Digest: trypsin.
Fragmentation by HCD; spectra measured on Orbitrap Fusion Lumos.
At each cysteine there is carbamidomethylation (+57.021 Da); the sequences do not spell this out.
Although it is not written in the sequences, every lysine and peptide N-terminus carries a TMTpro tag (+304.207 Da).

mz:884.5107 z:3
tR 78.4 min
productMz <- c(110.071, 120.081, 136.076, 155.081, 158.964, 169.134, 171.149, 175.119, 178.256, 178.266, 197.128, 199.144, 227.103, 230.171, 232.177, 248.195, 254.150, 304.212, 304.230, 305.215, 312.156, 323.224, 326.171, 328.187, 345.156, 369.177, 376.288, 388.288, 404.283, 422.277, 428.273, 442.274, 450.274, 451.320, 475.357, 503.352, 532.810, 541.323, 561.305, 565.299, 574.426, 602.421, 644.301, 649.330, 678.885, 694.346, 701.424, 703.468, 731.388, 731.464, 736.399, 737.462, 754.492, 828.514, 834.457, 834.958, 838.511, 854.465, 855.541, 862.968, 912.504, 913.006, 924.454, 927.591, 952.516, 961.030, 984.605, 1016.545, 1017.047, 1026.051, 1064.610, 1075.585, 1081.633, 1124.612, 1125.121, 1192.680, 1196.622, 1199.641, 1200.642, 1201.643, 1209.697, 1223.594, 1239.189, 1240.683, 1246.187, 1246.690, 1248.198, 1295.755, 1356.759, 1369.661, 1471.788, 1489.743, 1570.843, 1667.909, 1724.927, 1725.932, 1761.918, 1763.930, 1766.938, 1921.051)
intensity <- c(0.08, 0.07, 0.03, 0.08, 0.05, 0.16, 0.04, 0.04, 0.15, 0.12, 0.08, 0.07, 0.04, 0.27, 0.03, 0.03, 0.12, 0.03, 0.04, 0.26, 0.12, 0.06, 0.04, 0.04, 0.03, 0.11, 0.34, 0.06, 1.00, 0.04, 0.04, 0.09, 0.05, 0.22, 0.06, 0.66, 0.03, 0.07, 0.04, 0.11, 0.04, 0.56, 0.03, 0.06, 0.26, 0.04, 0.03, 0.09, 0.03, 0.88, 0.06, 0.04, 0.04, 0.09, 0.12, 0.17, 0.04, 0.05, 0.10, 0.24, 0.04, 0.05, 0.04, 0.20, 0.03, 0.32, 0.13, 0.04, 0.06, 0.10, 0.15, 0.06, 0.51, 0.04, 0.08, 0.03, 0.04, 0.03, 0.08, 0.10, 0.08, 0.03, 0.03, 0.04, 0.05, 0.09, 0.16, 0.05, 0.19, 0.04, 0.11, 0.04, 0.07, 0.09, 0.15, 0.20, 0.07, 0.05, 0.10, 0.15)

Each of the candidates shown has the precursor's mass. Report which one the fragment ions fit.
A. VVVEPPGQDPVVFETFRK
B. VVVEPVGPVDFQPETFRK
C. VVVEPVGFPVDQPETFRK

Select B (VVVEPVGPVDFQPETFRK).

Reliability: 99%
Ions assigned:
m/z 451.320: y1
m/z 304.212: y2++
m/z 754.492: y3
m/z 855.541: y4
m/z 428.273: y4++
m/z 1081.633: y6
m/z 541.323: y6++
m/z 1209.697: y7
m/z 1356.759: y8
m/z 678.885: y8++
m/z 1471.788: y9
m/z 736.399: y9++
m/z 1570.843: y10
m/z 834.457: y11++
m/z 1724.927: y12
m/z 862.968: y12++
m/z 912.504: y13++
m/z 1921.051: y14
m/z 961.030: y14++
m/z 1124.612: y17++
m/z 404.283: b1
m/z 503.352: b2
m/z 602.421: b3
m/z 731.464: b4
m/z 828.514: b5
m/z 927.591: b6
m/z 984.605: b7
m/z 1295.755: b10
m/z 737.462: y3-NH3
m/z 838.511: y4-NH3
m/z 1064.610: y6-NH3
m/z 532.810: y6-NH3++
m/z 952.516: y14-NH3++
m/z 1016.545: y15-H2O++
m/z 1017.047: y15-NH3++
m/z 376.288: a1
m/z 475.357: a2
m/z 574.426: a3
m/z 703.468: a4
m/z 155.081: internal GP
m/z 169.134: internal PV-CO
m/z 171.149: internal VV-CO
m/z 197.128: internal PV
m/z 199.144: internal VV
m/z 227.103: internal EP
m/z 254.150: internal PVG
m/z 312.156: internal PVD
m/z 326.171: internal VEP
m/z 328.187: internal VVE
m/z 369.177: internal GPVD
m/z 450.274: internal PVGPV
m/z 565.299: internal PVGPVD
m/z 120.081: Imm-F
m/z 305.215: whole tag
m/z 834.958: y11++ isotope
m/z 913.006: y13++ isotope
m/z 1125.121: y17++ isotope
m/z 1725.932: y12 isotope